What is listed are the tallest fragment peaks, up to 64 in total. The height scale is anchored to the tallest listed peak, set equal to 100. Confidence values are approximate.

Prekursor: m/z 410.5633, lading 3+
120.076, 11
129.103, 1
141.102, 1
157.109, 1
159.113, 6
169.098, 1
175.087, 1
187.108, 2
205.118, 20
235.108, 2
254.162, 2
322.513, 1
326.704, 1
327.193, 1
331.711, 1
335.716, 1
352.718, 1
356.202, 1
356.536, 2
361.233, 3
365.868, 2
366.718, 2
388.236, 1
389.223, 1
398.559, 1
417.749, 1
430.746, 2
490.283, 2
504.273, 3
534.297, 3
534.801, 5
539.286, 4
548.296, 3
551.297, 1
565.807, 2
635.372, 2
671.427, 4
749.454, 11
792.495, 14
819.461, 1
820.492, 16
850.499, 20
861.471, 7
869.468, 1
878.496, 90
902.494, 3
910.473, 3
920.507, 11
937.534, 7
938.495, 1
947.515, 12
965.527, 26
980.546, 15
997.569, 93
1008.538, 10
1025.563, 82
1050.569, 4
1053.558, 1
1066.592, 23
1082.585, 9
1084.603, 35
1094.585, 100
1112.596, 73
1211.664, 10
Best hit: RPRKGGPEFSV (0.99)
Calculated mass: 1228.6677 Da
Mass error: +0.3 ppm
Explained intensity: 71%
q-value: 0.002
Protein: Palmitoyltransferase ZDHHC7 (ZDHHC7, Q9NXF8)
Organism: Homo sapiens
Assigned peaks: y2-18 at 187.108 | y2 at 205.118 | internal FS at 235.108 | b2 at 254.162 | b6^2 at 326.704 | b7-17^2 at 366.718 | b8-18^2 at 430.746 | b6-17 at 635.372 | b7 at 749.454 | a8 at 850.499 | b8-17 at 861.471 | b8 at 878.496 | a9 at 997.569 | b9-17 at 1008.538 | b9 at 1025.563 | a10 at 1084.603 | b10-18 at 1094.585 | b10 at 1112.596

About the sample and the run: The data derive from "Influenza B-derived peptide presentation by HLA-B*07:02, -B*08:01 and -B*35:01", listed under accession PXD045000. The sample comes from Homo sapiens. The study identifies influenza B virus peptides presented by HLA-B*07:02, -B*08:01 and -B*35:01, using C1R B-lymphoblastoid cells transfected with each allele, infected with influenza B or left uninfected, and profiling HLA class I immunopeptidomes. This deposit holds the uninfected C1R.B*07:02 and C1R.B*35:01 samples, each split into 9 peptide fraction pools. The sample: strain: C1R.B*07:02; material: B-lymphoblastoid cells; genotype: transfected with HLA-B*07:02; treatment: uninfected; extract: HLA class I peptides immunopurified with W6/32 antibody; fraction: pool 4. These peptides were analyzed without prior protease digestion. Mass spectrometer used: Q Exactive.